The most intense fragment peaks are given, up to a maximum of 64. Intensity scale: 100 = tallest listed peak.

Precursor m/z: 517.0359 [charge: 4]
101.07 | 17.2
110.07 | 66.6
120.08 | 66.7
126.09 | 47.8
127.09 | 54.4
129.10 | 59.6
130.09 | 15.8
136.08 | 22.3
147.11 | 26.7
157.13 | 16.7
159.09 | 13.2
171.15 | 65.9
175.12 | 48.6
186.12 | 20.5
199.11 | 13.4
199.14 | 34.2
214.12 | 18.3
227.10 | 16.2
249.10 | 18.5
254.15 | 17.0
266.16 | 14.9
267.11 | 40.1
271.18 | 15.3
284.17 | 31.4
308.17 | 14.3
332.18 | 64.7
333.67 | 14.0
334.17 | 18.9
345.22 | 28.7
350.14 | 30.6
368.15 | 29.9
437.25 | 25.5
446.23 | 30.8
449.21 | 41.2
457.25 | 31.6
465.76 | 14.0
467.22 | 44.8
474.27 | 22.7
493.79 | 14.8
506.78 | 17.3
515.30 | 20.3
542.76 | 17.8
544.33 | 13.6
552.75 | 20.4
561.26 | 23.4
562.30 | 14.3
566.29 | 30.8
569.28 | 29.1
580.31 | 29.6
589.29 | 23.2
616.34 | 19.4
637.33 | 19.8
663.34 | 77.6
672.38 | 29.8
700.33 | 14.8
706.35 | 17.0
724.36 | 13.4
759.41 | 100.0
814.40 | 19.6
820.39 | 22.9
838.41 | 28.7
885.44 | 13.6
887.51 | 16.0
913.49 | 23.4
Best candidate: EHTVIGSNVVVK[+43.0058]SGAFLHK
ID confidence: 85%
PTMs: carbamylation on K12
Calculated mass: 2064.1116 Da
Precursor mass error: +1.4 ppm
Intensity explained: 56%
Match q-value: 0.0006
Protein: Mannose-1-phosphate guanyltransferase (SCO1388, Q9KZP4)
Location: 284-302
Organism: Streptomyces coelicolor
Stretches of unproven order: E1-H2, G14-A15, F16-L17
Interpreted peaks: 147.11 (y(1)); 284.17 (y(2)); 544.33 (y(4)); 672.38 (y(6)); 759.41 (y(7)); 465.76 (y(8)(2+)); 515.30 (y(9)(2+)); 267.11 (b(2)); 368.15 (b(3)); 467.22 (b(4)); 580.31 (b(5)); 637.33 (b(6)); 724.36 (b(7)); 838.41 (b(8)); 129.10 (y(1)-18); 130.09 (y(1)-17); 266.16 (y(2)-18); 913.49 (y(8)-17); 457.25 (y(8)-17(2+)); 506.78 (y(9)-17(2+)); 249.10 (b(2)-18); 350.14 (b(3)-18); 449.21 (b(4)-18); 562.30 (b(5)-18); 706.35 (b(7)-18); 820.39 (b(8)-18); 171.15 (internal VV-28); 186.12 (internal NV-28); 199.14 (internal VV); 214.12 (internal NV); 271.18 (internal VK[+43.0058]); 110.07 (immonium H); 120.08 (immonium F)

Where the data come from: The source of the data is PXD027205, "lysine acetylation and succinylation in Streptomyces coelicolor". The origin of the sample is Streptomyces coelicolor. The study maps lysine acetylation and succinylation in Streptomyces coelicolor and tests how deleting the sirtuin-type deacylases CobB1 and CobB2 changes them. Wild type was profiled for the acetylome, and wild type, ∆SccobB1 and ∆SccobB2 were quantified in three biological replicates after antibody enrichment of acetylated or succinylated peptides. Sample details: strain: M145; material: mycelium cells; medium: TSB with 50 mM glucose; time: log phase, 2 days. The digesting enzyme was trypsin. Instrument: Q Exactive HF-X, HCD.